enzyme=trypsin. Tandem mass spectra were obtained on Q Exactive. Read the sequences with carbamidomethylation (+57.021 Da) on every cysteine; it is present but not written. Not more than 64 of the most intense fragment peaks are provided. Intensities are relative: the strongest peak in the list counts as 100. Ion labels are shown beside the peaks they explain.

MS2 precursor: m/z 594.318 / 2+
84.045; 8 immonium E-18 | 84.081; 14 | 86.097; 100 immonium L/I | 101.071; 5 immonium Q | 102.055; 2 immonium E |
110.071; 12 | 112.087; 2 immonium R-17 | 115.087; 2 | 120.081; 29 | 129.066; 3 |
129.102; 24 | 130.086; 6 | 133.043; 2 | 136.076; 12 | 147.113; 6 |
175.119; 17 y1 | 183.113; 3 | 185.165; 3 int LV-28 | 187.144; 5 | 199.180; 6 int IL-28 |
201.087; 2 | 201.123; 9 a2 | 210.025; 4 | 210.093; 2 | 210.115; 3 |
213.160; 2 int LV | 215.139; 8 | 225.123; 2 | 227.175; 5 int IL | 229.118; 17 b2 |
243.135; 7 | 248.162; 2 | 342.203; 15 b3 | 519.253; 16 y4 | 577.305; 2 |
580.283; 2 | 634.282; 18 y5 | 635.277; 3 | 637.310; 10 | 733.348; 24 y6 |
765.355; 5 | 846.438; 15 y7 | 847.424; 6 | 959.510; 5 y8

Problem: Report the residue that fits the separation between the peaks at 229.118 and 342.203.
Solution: gap=113.085; residue=leucine or isoleucine (L/I); residue mass=113.084

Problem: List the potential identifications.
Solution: IDILVDQSER
P(correct): 0.99

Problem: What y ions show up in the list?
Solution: y1, y4, y5, y6, y7 and y8.